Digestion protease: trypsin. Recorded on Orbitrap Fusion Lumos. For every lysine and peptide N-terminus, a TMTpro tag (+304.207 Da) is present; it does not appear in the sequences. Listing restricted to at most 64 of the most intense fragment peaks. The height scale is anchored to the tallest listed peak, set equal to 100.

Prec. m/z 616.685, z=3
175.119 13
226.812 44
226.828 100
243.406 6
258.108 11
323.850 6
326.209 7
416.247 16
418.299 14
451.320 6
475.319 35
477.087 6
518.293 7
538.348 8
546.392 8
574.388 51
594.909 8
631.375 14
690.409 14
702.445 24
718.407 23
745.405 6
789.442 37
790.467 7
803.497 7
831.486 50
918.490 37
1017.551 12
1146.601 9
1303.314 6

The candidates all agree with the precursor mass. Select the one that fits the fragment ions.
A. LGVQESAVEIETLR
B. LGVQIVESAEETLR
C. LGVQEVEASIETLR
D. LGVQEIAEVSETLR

The answer is LGVQEVEASIETLR, option C. Ion types: b and y; matched: 10 for A, 7 for B, 13 for C and 9 for D.

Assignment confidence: 99%
Explained peaks:
m/z 175.119: y1
m/z 518.293: y4
m/z 631.375: y5
m/z 718.407: y6
m/z 789.442: y7
m/z 918.490: y8
m/z 1017.551: y9
m/z 1146.601: y10
m/z 418.299: b1
m/z 475.319: b2
m/z 574.388: b3
m/z 702.445: b4
m/z 831.486: b5
m/z 546.392: a3
m/z 803.497: a5
m/z 258.108: int. QE